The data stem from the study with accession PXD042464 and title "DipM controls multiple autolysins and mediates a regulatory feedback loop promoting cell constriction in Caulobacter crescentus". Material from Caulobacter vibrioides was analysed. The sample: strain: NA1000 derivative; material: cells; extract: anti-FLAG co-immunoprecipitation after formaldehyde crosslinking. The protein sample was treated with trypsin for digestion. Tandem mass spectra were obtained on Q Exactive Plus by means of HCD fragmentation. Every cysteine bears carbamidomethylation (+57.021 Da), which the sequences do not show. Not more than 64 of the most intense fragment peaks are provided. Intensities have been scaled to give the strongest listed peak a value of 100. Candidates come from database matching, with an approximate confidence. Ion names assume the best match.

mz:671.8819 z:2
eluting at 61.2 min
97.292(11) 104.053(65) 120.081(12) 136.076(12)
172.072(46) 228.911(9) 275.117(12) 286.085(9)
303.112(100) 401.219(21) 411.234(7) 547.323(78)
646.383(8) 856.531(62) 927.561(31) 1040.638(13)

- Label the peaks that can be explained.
  Imm-M = 104.053, Imm-F = 120.081, b2 = 172.072, a3 = 275.117, b3-NH3 = 286.085, b3 = 303.112, int VPFG = 401.219, y5 = 547.323, y6 = 646.383, y8 = 856.531, y9 = 927.561, y10 = 1040.638

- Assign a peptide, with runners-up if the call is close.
  NGMIAPLVPFGVK
Confidence: very high

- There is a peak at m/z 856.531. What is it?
  The annotation at m/z 856.531 is y8, which stands for the last 8 residues (PLVPFGVK), charge 1+.

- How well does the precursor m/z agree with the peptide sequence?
  A theoretical m/z of 671.8812 puts the error at +1.0 ppm.